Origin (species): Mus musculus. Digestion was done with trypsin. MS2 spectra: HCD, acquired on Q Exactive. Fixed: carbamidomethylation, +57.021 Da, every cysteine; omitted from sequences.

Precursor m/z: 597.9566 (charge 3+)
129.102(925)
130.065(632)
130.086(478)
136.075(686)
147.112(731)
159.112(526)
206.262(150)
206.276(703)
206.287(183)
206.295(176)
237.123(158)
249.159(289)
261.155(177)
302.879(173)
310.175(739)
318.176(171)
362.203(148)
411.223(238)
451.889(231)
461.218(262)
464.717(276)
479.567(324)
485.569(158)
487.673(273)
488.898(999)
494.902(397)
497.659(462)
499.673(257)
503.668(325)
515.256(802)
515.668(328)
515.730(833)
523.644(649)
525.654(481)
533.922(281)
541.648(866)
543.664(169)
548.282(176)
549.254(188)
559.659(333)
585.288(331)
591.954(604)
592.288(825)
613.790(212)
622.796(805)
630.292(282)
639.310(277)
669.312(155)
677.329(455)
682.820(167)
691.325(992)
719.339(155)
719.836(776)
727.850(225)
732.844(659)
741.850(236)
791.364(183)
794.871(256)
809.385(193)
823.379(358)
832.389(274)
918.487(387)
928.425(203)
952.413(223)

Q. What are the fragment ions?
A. y(1) at 147.112, y(2) at 310.175, y(3) at 411.223, y(4) at 548.282, y(10)^2 at 639.310, b(5) at 515.256, b(9)^2 at 515.730, b(11)^2 at 622.796, b(12)^2 at 691.325, b(13)^2 at 741.850, b(14)^2 at 823.379, y(1)-H2O at 129.102, y(1)-NH3 at 130.086, y(13)-NH3^2 at 794.871, b(11)-H2O^2 at 613.790, b(13)-H2O^2 at 732.844, a(2) at 159.112, precursor-H2O^3 at 591.954, precursor-NH3^3 at 592.288, immonium Y at 136.075

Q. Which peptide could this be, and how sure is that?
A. SVGRDDREDITHTYK (very strong)

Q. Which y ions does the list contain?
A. y1, y2, y3, y4 and y10.

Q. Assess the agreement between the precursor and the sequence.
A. The theoretical value, m/z 597.9589, yields a relative error of -3.8 ppm.